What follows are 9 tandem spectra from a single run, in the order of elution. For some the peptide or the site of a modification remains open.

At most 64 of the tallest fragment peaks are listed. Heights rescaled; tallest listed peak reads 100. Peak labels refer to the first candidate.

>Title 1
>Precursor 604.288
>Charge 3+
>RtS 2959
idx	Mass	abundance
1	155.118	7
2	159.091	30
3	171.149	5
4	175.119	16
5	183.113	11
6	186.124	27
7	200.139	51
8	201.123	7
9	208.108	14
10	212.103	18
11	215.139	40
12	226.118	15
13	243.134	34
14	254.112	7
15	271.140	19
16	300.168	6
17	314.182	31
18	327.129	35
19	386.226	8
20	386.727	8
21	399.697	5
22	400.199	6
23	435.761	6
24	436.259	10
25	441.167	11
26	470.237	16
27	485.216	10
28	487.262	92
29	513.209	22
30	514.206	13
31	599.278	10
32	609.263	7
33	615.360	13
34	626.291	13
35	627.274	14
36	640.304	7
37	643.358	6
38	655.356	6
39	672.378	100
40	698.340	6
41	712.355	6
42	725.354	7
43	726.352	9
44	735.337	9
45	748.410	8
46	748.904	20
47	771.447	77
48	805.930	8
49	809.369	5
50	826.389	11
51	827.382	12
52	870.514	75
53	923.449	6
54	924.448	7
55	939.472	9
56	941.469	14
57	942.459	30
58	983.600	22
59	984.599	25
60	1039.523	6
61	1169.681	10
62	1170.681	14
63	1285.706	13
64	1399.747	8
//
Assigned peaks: -
ID: no reliable match

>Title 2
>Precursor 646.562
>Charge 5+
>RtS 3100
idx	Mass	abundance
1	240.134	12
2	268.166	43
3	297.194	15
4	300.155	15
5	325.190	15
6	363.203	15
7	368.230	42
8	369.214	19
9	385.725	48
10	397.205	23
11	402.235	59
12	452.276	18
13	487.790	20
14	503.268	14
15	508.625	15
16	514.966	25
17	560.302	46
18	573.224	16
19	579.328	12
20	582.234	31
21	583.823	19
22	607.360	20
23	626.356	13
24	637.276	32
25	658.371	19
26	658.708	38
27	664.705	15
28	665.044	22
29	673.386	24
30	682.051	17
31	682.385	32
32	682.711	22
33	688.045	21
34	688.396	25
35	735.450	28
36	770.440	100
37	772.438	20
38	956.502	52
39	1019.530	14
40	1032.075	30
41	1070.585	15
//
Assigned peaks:
240.134,b3
268.166,int(PIG)
300.155,int(IGE)
363.203,int(PPPA)
368.230,b4
369.214,int(SAPI)
385.725,y8 2+
397.205,int(PIGE)
402.235,y4
452.276,b10 2+
487.790,b11 2+
560.302,y6
579.328,b19 3+
583.823,y12 2+
607.360,b7
673.386,y7
688.045,b23 3+
735.450,b8
770.440,y8
956.502,y10
ID: APAKPAAKPAAPAKPSSPPPASAPIGEPLGTPTGK with an M+1 precursor
P(correct): 90%

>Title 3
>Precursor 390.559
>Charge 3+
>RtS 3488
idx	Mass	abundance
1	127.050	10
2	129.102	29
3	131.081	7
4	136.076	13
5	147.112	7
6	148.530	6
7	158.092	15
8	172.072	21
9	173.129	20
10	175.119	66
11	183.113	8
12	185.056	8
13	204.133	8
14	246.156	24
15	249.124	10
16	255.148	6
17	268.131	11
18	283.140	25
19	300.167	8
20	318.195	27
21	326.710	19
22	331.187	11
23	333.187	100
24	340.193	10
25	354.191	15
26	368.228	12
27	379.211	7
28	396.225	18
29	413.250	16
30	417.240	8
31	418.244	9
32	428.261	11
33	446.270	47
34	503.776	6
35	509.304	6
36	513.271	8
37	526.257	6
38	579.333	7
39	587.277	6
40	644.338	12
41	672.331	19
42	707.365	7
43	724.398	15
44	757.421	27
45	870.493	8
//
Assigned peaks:
158.092,y1-NH3
172.072,int(GN)
175.119,y1
246.156,y2
283.140,b3-NH3
300.167,b3
333.187,y3
354.191,b7-NH3 2+
379.211,y7 2+
396.225,b4-NH3
413.250,b4
428.261,y4-H2O
446.270,y4
509.304,b5-NH3
526.257,y5-NH3
644.338,y6
707.365,b7-NH3
724.398,b7
757.421,y7
870.493,y8
ID: KGNLLTD[Dehydrated]LSAR
P(correct): 55%
Next best: KGNLLT[Dehydrated]DLSAR 35%
Positional isomers that this scan does not fully resolve.

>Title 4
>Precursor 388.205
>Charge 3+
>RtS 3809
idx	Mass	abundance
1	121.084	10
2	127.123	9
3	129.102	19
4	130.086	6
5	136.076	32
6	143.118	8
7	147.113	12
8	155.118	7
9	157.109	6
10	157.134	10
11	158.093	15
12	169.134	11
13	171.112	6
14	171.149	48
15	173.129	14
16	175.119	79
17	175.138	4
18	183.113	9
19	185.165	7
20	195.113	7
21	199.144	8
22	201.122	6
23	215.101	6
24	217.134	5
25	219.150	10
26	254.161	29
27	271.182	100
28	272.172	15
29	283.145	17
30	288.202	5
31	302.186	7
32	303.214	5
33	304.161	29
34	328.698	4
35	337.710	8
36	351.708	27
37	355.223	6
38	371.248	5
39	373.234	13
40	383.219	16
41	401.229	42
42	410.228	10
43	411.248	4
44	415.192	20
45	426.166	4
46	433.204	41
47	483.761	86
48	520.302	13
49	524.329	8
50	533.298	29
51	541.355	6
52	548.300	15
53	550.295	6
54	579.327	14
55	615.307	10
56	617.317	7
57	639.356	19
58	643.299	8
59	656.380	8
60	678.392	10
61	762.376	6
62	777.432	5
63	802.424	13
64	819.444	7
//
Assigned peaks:
157.109,y1-H2O
158.093,y1-NH3
175.119,y1
254.161,b2
304.161,y2
373.234,a3
383.219,b3-H2O
401.229,b3
415.192,y3-H2O
433.204,y3
520.302,a4
548.300,b4
615.307,y5
617.317,b5
762.376,y6
ID: RPFFS[Dehydrated]LEER
P(correct): 85%

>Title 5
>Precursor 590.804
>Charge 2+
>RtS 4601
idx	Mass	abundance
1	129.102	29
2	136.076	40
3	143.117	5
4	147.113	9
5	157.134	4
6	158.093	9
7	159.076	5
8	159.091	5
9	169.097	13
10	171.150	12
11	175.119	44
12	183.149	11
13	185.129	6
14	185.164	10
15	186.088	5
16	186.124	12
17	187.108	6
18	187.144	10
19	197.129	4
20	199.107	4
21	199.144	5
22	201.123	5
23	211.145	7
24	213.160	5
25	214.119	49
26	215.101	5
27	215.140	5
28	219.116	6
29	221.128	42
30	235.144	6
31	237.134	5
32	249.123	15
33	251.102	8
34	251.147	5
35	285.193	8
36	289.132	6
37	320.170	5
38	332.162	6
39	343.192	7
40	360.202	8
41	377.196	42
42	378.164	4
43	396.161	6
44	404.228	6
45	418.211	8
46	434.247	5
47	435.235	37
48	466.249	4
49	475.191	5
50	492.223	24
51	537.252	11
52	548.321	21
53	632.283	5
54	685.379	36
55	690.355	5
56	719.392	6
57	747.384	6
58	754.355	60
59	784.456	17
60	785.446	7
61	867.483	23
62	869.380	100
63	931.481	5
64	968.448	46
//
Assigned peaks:
136.076,imm. Y
158.093,y1-NH3
175.119,y1
221.128,a2
249.123,b2
320.170,y2-H2O
332.162,b3-CH4SO
343.192,y5 2+
396.161,b3
418.211,y3-NH3
434.247,y7-CH4SO 2+
435.235,y3
466.249,y7 2+
548.321,y4
632.283,b5
685.379,y5
784.456,y6
867.483,y7-CH4SO
931.481,y7
ID: TFM[Oxidation]VHIPYR with an M+1 precursor
P(correct): 99%

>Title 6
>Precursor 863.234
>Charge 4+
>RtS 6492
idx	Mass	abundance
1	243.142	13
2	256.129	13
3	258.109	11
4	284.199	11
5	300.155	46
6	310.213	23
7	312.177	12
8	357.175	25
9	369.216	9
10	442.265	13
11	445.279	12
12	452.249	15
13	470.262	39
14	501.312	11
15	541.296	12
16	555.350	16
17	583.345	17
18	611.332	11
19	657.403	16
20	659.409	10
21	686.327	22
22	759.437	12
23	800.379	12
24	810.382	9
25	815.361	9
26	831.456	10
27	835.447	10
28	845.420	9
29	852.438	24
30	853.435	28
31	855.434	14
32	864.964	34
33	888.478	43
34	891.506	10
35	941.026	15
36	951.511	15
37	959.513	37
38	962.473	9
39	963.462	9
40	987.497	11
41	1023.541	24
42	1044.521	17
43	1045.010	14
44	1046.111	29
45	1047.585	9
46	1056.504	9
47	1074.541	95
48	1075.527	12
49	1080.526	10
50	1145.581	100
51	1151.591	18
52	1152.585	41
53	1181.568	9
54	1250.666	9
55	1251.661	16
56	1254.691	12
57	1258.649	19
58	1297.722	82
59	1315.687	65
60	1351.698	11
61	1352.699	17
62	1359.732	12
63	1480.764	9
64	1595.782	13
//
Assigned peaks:
501.312,y5
657.403,y7
759.437,b6
831.456,b23 3+
891.506,b16 2+
941.026,y19 2+
1044.521,b9-NH3
1046.111,y21 2+
1297.722,y14
1359.732,b12
ID: VVFEK[Carbamidomethyl]VSQSLGQPIVIENKPGANSTLGVGVVAR
P(correct): 30%
Next best: [Carbamidomethyl]-VVFEKVSQSLGQPIVIENKPGANSTLGVGVVAR 5%
Positional isomers that this scan does not fully resolve.

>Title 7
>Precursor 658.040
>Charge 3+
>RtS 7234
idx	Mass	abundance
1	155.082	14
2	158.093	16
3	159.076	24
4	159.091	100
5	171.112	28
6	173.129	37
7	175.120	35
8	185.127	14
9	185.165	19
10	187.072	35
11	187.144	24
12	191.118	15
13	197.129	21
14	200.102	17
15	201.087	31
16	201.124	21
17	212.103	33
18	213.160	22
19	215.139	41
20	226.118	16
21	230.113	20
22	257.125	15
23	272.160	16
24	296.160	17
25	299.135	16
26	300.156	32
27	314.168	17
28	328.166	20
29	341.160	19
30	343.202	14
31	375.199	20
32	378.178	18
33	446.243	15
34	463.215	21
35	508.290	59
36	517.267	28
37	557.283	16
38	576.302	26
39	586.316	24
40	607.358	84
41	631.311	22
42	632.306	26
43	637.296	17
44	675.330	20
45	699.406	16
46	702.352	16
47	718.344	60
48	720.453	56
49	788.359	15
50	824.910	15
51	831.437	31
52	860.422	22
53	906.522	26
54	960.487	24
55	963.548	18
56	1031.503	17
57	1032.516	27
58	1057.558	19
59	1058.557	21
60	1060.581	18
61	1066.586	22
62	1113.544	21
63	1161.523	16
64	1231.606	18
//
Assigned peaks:
158.093,y1-NH3
159.076,b1
159.091,imm. W
175.120,y1
341.160,int(PGW)
378.178,y3-NH3
508.290,y4
586.316,b5
607.358,y5
699.406,b6
720.453,y6
906.522,y7
963.548,y8
1060.581,y9
1066.586,b10
ID: [Carbamidomethyl]-TEGKILVNPGWLVIYGR
P(correct): 80%
Next best: TEGK[Carbamidomethyl]ILVNPGWLVIYGR 5%
Positional isomers that this scan does not fully resolve.

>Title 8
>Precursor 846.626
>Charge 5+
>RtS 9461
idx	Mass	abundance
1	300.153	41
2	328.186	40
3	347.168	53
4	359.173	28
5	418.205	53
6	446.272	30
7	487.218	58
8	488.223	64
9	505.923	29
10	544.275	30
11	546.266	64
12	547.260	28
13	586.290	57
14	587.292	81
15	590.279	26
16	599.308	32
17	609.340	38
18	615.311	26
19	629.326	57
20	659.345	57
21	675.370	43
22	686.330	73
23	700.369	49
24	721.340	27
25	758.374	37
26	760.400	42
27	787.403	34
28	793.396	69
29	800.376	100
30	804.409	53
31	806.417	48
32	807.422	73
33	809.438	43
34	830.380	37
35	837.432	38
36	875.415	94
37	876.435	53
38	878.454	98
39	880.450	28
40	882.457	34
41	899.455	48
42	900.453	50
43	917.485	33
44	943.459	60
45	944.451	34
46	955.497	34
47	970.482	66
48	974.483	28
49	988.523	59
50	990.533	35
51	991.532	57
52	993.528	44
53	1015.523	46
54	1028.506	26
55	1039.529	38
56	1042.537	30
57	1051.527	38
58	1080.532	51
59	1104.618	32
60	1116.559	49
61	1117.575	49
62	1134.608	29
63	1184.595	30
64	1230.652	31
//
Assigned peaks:
300.153,int(ALD)
347.168,y3
359.173,int(MAGV)
418.205,y4
546.266,y5
629.326,b6
659.345,y6
760.400,y7
793.396,b15 2+
806.417,b8-NH3
875.415,y8
970.482,b9
974.483,y9
1015.523,y19 2+
1042.537,y20-NH3 2+
1116.559,y21 2+
1184.595,b11
ID: TQTAARPPM[Oxidation]LTMAQALDALMAGVRPITDSETVDTLQAN[Deamidated]GR
P(correct): 80%

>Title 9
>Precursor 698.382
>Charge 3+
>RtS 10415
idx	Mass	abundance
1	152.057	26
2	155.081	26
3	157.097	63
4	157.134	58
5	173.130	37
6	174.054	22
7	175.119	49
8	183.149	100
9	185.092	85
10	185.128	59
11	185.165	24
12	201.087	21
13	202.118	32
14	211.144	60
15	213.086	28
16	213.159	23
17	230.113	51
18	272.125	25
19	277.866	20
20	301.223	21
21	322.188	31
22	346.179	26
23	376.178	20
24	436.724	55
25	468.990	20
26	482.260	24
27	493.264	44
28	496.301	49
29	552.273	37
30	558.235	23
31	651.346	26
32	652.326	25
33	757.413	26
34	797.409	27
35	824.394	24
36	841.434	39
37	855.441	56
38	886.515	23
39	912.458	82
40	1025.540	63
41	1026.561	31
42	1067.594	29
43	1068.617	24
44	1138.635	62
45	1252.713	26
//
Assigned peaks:
157.134,a2
175.119,y1
185.128,b2
322.188,y2
552.273,y4
651.346,y5
824.394,y6-NH3
912.458,y7
1025.540,y8
ID: ALAQGVSLTQVLAW[Trp->Kynurenin]VTEFR
P(correct): 40%

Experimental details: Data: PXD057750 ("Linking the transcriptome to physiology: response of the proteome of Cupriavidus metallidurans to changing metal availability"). Biological source: Cupriavidus metallidurans CH34. The sample: medium: Tris-buffered mineral salt medium with sodium gluconate. For digestion, trypsin was used. These are HCD spectra acquired on Orbitrap Exploris 480.